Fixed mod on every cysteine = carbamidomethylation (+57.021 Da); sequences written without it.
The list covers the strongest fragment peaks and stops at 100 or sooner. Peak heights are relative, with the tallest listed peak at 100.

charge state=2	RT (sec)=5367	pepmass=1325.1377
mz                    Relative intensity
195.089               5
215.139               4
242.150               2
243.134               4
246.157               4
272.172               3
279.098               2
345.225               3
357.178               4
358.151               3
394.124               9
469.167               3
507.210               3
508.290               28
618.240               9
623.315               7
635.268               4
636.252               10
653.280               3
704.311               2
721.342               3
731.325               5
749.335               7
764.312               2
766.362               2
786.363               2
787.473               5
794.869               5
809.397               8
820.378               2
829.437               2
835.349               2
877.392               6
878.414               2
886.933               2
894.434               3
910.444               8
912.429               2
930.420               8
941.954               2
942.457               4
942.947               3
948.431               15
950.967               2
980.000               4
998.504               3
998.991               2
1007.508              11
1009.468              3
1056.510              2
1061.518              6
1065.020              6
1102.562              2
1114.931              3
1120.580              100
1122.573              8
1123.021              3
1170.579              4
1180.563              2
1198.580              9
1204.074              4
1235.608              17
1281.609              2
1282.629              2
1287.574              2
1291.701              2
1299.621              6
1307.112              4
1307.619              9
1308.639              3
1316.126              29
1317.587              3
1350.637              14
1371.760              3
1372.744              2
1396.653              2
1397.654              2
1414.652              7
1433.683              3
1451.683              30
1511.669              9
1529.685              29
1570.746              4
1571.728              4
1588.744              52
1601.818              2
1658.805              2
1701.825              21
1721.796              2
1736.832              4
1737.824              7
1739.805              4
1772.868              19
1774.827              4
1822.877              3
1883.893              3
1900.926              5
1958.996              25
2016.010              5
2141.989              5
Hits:
1. EIYDDLQALHTDDPLTWDYVAR - very strong, 99%
Mods: none; Chemical formula: C119H173N29O40; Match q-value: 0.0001; From protein: U3 small nucleolar RNA-associated protein 6 homolog (UTP6, Q9NYH9); Position in protein: 258-279; Measured neutral mass: 2648.261 Da; Order not shown by the fragments: E1-I2, Y3-D4, P14-L15, A21-R22
Identified fragments: 215.139 is a2, 242.150 is internal LQ, 243.134 is b2, 246.157 is y2, 279.098 is internal YD, 345.225 is y3, 357.178 is internal DLQ, 394.124 is internal YDD, 469.167 is internal HTDD, 507.210 is internal IYDD, 508.290 is y4, 618.240 is b5-H2O, 623.315 is y5, 636.252 is b5, 721.342 is a6, 731.325 is b6-H2O, 749.335 is b6, 786.363 is y13-NH3++, 794.869 is y13++, 809.397 is y6, 877.392 is b7, 878.414 is y15-NH3++, 886.933 is y15++, 910.444 is y7, 912.429 is b16-NH3++, 930.420 is b8-H2O, 941.954 is y16-H2O++, 942.457 is y16-NH3++, 948.431 is b8, 950.967 is y16++, 998.504 is y17-H2O++, 998.991 is y17-NH3++, 1007.508 is y17++, 1056.510 is y18-NH3++, 1061.518 is b9, 1065.020 is y18++, 1102.562 is y9-H2O, 1120.580 is y9, 1170.579 is a10, 1180.563 is b10-H2O, 1198.580 is b10, 1204.074 is y20++, 1235.608 is y10, 1281.609 is b11-H2O, 1299.621 is b11, 1316.126 is precursor-H2O++, 1350.637 is y11, 1396.653 is b12-H2O, 1397.654 is b12-H2O iso1, 1414.652 is b12, 1433.683 is y12-H2O, 1451.683 is y12, 1511.669 is b13-H2O, 1529.685 is b13, 1570.746 is y13-H2O, 1571.728 is y13-NH3, 1588.744 is y13, 1701.825 is y14, 1721.796 is b15-H2O, 1739.805 is b15, 1772.868 is y15, 1883.893 is y16-NH3, 1900.926 is y16, 2141.989 is b18

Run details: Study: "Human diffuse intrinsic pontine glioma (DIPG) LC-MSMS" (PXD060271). Sample from Homo sapiens. Sample details: material: cells; extract: anti-Flag immunoprecipitation. The proteins underwent trypsin digestion. The measurements used Q Exactive HF as the mass spectrometer and HCD for fragmentation.